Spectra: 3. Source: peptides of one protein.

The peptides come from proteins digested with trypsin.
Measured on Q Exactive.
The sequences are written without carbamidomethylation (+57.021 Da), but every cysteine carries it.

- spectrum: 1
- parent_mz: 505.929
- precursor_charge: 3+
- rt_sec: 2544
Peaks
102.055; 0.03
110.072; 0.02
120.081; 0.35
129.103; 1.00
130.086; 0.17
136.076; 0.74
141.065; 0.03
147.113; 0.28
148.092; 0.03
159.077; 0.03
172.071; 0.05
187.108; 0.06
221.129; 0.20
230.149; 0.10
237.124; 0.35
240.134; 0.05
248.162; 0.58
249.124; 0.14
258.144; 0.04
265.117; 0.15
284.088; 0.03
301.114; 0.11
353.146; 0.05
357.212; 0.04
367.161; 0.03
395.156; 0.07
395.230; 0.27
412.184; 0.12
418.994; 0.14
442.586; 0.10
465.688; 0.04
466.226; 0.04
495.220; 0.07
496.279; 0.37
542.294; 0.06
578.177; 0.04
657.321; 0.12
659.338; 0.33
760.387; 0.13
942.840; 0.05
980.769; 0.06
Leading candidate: NGEKLDVTYTFTK - secure
Fragment assignments:
| m/z | ion |
|---|---|
| 102.055 | E immonium |
| 120.081 | F immonium |
| 129.103 | y1-H2O |
| 130.086 | y1-NH3 |
| 136.076 | Y immonium |
| 147.113 | y1 |
| 172.071 | b2 |
| 221.129 | int(TF-CO) |
| 230.149 | y2-H2O |
| 237.124 | int(TY-CO) |
| 240.134 | int(EK-H2O) |
| 248.162 | y2 |
| 249.124 | int(TF) |
| 258.144 | int(EK) |
| 265.117 | int(TY) |
| 284.088 | b3-NH3 |
| 301.114 | b3 |
| 357.212 | int(KLD) |
| 395.230 | y3 |
| 412.184 | b4-NH3 |
| 496.279 | y4 |
| 542.294 | b5 |
| 657.321 | b6 |
| 659.338 | y5 |
| 760.387 | y6 |

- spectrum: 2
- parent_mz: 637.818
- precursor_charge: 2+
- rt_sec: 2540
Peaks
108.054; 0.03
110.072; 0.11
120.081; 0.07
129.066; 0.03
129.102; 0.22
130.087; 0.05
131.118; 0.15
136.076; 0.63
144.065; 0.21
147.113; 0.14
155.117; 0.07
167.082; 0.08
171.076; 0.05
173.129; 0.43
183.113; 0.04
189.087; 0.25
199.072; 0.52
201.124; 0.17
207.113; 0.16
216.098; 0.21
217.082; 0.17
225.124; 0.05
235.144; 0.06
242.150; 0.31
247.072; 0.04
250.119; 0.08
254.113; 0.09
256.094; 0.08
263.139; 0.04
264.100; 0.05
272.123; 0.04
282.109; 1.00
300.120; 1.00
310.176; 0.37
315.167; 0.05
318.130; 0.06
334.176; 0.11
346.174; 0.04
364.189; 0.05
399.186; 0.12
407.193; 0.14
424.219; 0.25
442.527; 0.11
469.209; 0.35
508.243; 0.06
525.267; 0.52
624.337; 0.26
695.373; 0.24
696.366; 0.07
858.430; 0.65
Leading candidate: DTTVYAVTNYK - secure
Fragment assignments:
| m/z | ion |
|---|---|
| 129.102 | y1-H2O |
| 130.087 | y1-NH3 |
| 136.076 | Y immonium |
| 147.113 | y1 |
| 173.129 | int(TV-CO) |
| 183.113 | int(TV-H2O) |
| 189.087 | a2 |
| 199.072 | b2-H2O |
| 201.124 | int(TV) |
| 216.098 | int(TN) |
| 217.082 | b2 |
| 235.144 | int(VY-CO) |
| 263.139 | int(VY) |
| 300.120 | b3-H2O |
| 310.176 | y2 |
| 315.167 | int(VTN) |
| 318.130 | b3 |
| 334.176 | int(VYA) |
| 346.174 | int(TVY-H2O) |
| 364.189 | int(TVY) |
| 399.186 | b4-H2O |
| 407.193 | y3-NH3 |
| 424.219 | y3 |
| 508.243 | y4-NH3 |
| 525.267 | y4 |
| 624.337 | y5 |
| 695.373 | y6 |
| 858.430 | y7 |

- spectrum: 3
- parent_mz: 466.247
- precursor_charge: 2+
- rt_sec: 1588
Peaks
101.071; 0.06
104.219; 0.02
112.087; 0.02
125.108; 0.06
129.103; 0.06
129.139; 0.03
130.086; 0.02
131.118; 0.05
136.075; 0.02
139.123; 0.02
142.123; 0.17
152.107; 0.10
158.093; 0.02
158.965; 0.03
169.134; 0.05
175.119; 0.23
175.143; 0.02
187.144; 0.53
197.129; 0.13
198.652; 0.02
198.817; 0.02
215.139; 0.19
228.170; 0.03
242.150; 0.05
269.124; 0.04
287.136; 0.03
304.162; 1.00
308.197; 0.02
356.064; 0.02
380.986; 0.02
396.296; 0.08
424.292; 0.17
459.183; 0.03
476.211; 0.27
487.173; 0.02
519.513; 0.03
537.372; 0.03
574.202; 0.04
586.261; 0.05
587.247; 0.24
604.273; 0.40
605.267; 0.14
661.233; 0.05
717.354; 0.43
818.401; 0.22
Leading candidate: LTIQGDER - secure
Fragment assignments:
| m/z | ion |
|---|---|
| 101.071 | Q immonium |
| 112.087 | R-NH3 immonium |
| 158.093 | y1-NH3 |
| 175.119 | y1 |
| 187.144 | a2 |
| 197.129 | b2-H2O |
| 215.139 | b2 |
| 242.150 | int(IQ) |
| 287.136 | y2-NH3 |
| 304.162 | y2 |
| 459.183 | y4-NH3 |
| 476.211 | y4 |
| 586.261 | y5-H2O |
| 587.247 | y5-NH3 |
| 604.273 | y5 |
| 717.354 | y6 |
| 818.401 | y7 |

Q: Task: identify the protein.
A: Bacterial repeat domain-containing protein (HMPREF9195_01529, A0AA87TEI9, Treponema medium).

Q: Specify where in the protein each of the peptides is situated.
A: LTIQGDER (269-276), NGEKLDVTYTFTK (326-338), DTTVYAVTNYK (339-349).

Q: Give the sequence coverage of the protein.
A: 6% coverage, from 32 of 577 residues.